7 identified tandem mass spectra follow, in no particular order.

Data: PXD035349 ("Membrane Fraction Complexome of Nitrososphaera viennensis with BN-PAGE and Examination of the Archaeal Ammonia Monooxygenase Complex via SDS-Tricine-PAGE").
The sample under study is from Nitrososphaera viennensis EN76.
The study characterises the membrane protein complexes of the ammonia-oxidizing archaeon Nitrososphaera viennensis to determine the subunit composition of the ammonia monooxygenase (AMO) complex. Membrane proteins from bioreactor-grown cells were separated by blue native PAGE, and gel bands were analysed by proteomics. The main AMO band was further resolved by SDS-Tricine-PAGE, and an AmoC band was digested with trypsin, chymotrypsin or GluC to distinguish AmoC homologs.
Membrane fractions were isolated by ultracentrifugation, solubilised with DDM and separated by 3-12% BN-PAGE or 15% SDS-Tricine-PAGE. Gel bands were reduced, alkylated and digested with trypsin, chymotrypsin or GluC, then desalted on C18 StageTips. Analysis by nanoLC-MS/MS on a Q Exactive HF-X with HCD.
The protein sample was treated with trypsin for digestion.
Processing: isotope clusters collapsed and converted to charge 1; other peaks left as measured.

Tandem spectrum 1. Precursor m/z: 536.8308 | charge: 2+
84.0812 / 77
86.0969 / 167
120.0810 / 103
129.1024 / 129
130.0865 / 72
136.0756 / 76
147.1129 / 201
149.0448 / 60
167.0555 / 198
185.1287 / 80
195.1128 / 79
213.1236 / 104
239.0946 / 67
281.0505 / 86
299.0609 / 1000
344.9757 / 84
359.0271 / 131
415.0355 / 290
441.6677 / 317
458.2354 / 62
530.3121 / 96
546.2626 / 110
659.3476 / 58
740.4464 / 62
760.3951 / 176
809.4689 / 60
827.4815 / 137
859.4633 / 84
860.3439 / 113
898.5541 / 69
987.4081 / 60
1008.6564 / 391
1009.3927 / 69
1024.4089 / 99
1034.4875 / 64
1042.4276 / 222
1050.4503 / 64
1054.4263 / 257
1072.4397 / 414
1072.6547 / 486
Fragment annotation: y1+ +K 147.1129, b4+ 530.3121, b6+ +PI 740.4464, b7+ +S 827.4815, y1-H2O+ 129.1024, y1-NH3+ 130.0865, y8-H2O+ 898.5541, b7-H2O+ 809.4689, prec+ 1072.6547, imm(K-NH3) 84.0812, imm(L/I) 86.0969
Peptide: RIM[Oxidation]LPISVK
Chance of being right: 0.90
Calculated monoisotopic mass: 1071.6474 Da | Cleavages seen: 4 of 8 | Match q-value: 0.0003 | Precursor neutral mass: 1071.647 Da

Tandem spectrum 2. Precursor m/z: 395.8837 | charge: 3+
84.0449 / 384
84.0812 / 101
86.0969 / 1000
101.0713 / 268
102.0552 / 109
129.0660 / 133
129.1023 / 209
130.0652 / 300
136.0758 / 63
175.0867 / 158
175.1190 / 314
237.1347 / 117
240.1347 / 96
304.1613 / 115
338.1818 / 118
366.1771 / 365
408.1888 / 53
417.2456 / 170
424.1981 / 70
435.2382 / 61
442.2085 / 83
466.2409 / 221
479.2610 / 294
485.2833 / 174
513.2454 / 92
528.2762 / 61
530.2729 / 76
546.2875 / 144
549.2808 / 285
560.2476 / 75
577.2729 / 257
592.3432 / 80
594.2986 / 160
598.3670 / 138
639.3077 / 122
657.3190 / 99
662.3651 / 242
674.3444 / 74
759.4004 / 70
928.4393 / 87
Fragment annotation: y1+ +R 175.1190, y2+ +Y 338.1818, y3+ +Q 466.2409, y4+ +Q 594.2986, b2+ +VH 237.1347, b3+ +E 366.1771, b4+ +L 479.2610, b4++ 240.1347, b5+ +I 592.3432, y4-NH3+ 577.2729, imm(E-H2O) 84.0449, imm(L/I) 86.0969, imm(Q) 101.0713, imm(E) 102.0552, imm(Y) 136.0758
Peptide: VHELIQQYR
Chance of being right: 0.99
Calculated monoisotopic mass: 1184.6302 Da | Cleavages seen: 7 of 8 | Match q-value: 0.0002 | Precursor neutral mass: 1184.629 Da

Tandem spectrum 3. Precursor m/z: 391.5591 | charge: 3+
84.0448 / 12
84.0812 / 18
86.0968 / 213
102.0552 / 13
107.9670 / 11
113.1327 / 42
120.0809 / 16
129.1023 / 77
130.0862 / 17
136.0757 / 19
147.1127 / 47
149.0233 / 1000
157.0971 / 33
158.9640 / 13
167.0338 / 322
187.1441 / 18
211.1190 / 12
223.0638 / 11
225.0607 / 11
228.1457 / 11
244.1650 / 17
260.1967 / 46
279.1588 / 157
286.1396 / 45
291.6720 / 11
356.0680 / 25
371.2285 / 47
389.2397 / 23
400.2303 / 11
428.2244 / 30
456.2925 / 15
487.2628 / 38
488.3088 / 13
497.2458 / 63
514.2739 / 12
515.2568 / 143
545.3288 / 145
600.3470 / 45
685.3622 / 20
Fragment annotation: y1+ +K 147.1127, y2+ +L 260.1967, y3+ +E 389.2397, y4+ +V 488.3088, y5+ +G 545.3288, b2+ +AR 228.1457, b4+ +AE 428.2244, b5+ +S 515.2568, b7+ +LG 685.3622, y1-H2O+ 129.1023, y1-NH3+ 130.0862, y3-H2O+ 371.2285, b2-NH3+ 211.1190, b5-H2O+ 497.2458, a4+ 400.2303, a5+ 487.2628, internal-GVE 286.1396, imm(E-H2O) 84.0448, imm(K-NH3) 84.0812, imm(L/I) 86.0968, imm(E) 102.0552
Peptide: ARAESLGVELK
Chance of being right: 0.99
Calculated monoisotopic mass: 1171.6561 Da | Cleavages seen: 8 of 10 | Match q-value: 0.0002 | Precursor neutral mass: 1171.655 Da

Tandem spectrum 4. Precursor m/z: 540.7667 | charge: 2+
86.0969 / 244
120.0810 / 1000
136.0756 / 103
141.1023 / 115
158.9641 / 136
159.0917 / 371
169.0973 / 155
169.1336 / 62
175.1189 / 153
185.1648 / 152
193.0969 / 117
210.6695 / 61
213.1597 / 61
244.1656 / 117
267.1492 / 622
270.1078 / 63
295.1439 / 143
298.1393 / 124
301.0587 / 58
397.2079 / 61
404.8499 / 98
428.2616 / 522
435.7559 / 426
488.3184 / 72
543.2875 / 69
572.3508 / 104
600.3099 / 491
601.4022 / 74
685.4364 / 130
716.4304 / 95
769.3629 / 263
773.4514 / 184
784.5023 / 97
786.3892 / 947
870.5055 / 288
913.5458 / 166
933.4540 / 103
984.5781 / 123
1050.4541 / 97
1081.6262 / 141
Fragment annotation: y1+ +R 175.1189, y4+ +GPV 428.2616, y5+ +D 543.2875, y6+ +G 600.3099, y7+ +W 786.3892, y8+ +F 933.4540, b2+ +FF 295.1439, y7-NH3+ 769.3629, a2+ 267.1492, internal-DGP 270.1078, imm(F) 120.0810, imm(W) 159.0917
Peptide: FFWGDGPVR
Chance of being right: 0.99
Calculated monoisotopic mass: 1079.5189 Da | Cleavages seen: 6 of 8 | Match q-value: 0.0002 | Precursor neutral mass: 1079.519 Da

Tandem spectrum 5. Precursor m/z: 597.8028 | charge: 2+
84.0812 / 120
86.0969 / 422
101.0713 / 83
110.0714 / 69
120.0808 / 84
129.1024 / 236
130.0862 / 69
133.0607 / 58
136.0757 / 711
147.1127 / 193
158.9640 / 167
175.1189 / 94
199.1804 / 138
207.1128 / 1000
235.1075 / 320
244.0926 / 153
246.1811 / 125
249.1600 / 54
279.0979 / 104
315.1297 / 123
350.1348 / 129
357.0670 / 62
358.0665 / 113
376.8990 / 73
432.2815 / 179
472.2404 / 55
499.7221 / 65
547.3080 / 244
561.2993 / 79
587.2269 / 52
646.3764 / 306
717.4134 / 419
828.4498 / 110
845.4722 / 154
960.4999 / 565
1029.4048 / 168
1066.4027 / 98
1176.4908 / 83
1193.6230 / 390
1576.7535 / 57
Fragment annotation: y1+ +K 147.1127, y2+ +V 246.1811, y4+ +SV 432.2815, y5+ +D 547.3080, y6+ +V 646.3764, y7+ +A 717.4134, y8+ +Q 845.4722, y9+ +D 960.4999, b2+ +AY 235.1075, b3+ +D 350.1348, y1-H2O+ 129.1024, y1-NH3+ 130.0862, y8-NH3+ 828.4498, y9-NH3++ 472.2404, a2+ 207.1128, internal-DQ 244.0926, internal-YD 279.0979, internal-DQA 315.1297, imm(K-NH3) 84.0812, imm(Q) 101.0713, imm(Y) 136.0757
Peptide: AYDQAVDSVVK
Chance of being right: 0.99
Calculated monoisotopic mass: 1193.5928 Da | Cleavages seen: 8 of 10 | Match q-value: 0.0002 | Precursor neutral mass: 1193.591 Da

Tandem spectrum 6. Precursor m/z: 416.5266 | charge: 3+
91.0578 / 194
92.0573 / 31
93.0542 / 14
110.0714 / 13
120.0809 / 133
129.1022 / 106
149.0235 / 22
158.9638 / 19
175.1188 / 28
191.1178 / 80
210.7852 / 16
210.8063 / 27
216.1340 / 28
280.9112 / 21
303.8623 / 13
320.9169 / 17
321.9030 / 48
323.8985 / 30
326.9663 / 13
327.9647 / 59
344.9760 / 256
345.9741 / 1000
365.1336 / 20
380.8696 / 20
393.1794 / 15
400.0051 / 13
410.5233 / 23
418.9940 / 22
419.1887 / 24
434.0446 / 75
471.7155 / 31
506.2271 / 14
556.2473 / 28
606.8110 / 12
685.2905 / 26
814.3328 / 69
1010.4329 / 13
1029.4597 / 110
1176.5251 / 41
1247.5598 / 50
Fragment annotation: y1+ +R 175.1188, y3+ +ED 419.1887, y4+ +H 556.2473, y5+ +E 685.2905, y6+ +E 814.3328, y7++ +K 471.7155, y8+ +S 1029.4597, y9+ +F 1176.5251, y8-H2O++ 506.2271, a2+ 191.1178, prec-H2O+++ 410.5233, prec+ 1247.5598, imm(H) 110.0714, imm(F) 120.0809
Peptide: AFSKEEHEDR
Chance of being right: 0.99
Calculated monoisotopic mass: 1246.5578 Da | Cleavages seen: 8 of 9 | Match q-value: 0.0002 | Precursor neutral mass: 1246.558 Da

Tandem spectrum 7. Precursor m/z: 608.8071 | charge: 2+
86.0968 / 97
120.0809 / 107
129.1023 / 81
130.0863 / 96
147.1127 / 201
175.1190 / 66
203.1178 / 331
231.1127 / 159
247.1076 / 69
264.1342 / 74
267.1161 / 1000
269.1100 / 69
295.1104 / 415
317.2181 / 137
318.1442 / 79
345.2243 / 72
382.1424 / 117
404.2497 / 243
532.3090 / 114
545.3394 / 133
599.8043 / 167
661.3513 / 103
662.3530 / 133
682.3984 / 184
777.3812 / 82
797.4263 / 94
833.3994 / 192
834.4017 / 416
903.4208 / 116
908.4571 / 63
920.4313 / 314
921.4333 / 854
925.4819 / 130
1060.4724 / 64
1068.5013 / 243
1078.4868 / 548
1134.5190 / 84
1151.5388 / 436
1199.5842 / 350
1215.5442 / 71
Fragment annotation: y1+ +R 175.1190, y3+ +GI 345.2243, y5+ +SI 545.3394, y6+ +H 682.3984, y7+ +D 797.4263, y8+ +Q 925.4819, y8-NH3+ 908.4571, a2+ 264.1342, prec-H2O++ 599.8043, imm(L/I) 86.0968
Peptide: QYQDHSIGIR
Chance of being right: 0.90
Calculated monoisotopic mass: 1215.5996 Da | Cleavages seen: 6 of 9 | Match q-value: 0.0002 | Precursor neutral mass: 1215.600 Da